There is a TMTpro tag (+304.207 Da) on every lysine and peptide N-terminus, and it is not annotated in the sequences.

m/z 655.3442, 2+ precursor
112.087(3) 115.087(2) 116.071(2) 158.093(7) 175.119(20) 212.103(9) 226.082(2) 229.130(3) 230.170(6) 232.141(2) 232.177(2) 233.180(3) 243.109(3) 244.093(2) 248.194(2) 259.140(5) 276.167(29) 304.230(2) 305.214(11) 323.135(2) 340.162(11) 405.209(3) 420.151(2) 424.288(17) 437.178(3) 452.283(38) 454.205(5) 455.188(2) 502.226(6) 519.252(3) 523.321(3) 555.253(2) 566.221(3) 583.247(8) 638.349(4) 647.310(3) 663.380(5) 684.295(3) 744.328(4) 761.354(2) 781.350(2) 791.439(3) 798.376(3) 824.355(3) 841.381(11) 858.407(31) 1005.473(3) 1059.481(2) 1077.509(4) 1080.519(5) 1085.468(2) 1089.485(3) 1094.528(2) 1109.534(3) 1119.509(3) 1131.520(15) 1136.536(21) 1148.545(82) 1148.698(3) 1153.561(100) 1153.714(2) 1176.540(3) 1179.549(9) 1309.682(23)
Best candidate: FPNQNQ[+0.9840]TR, confident, 99%
Modifications: deamidation on Q6
Molecular formula: C50[13C]7H89N15[15N]2O18
Monoisotopic mass: 1308.6747 Da
Intensity explained: 43%
Bond coverage: 7 of 7
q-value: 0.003
Source protein: Cytochrome c oxidase subunit 6B1 (COX6B1, P14854)
Location: 21-28
Protein's organism: Homo sapiens
Precursor neutral mass: 1308.674 Da
Order not fixed by the main ion series: none
What each peak is: 175.119 is y1+, 276.167 is y2+, 405.209 is y3+, 519.252 is y4+, 647.310 is y5+, 761.354 is y6+, 858.407 is y7+, 452.283 is b1+, 663.380 is b3+, 791.439 is b4+, 158.093 is y1-NH3+, 259.140 is y2-NH3+, 502.226 is y4-NH3+, 744.328 is y6-NH3+, 841.381 is y7-NH3+, 424.288 is a1+, 1309.682 is parent+, 340.162 is int. PNQ, 454.205 is int. PNQN, 583.247 is int. PNQNQ[+0.9840], 684.295 is int. PNQNQ[+0.9840]T, 112.087 is immonium R-NH3, 305.214 is tag ion

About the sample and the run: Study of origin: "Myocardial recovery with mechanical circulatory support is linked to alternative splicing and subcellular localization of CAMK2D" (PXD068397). Sample organism: Homo sapiens. For digestion, trypsin was used. Note that the instrument was Q Exactive HF-X. Processing: isotope clusters collapsed and converted to charge 1; other peaks left as measured.